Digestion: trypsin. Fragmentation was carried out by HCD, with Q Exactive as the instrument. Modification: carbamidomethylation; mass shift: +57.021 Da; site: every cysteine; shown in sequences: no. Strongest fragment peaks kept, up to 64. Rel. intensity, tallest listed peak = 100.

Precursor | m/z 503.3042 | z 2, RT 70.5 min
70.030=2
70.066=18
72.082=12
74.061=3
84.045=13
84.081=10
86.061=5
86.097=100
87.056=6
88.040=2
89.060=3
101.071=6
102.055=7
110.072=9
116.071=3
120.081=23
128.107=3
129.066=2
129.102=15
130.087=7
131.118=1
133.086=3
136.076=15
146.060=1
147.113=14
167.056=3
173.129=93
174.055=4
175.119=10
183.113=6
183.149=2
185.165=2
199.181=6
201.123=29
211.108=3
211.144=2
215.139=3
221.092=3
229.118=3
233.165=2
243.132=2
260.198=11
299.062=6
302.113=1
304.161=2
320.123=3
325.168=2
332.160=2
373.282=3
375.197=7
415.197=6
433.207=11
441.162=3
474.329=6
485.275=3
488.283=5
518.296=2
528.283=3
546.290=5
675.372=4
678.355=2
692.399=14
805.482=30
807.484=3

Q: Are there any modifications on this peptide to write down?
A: Yes, modified as follows: dioxidation on W4.

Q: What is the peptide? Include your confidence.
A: SLIW[Dioxidation]TLLK 0.90

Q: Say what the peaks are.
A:
74.06	T immonium
84.08	K-NH3 immonium
86.10	L/I immonium
129.10	y1-H2O
130.09	y1-NH3
147.11	y1
173.13	a2
183.11	b2-H2O
201.12	b2
215.14	int. TL
260.20	y2
302.11	int. W[Dioxidation]T-H2O
320.12	int. W[Dioxidation]T
332.16	int. IW[Dioxidation]
373.28	y3
415.20	int. IW[Dioxidation]T-H2O
433.21	int. IW[Dioxidation]T
474.33	y4
546.29	int. LIW[Dioxidation]T
675.37	y5-NH3
692.40	y5
805.48	y6

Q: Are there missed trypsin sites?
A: Missed sites: 0.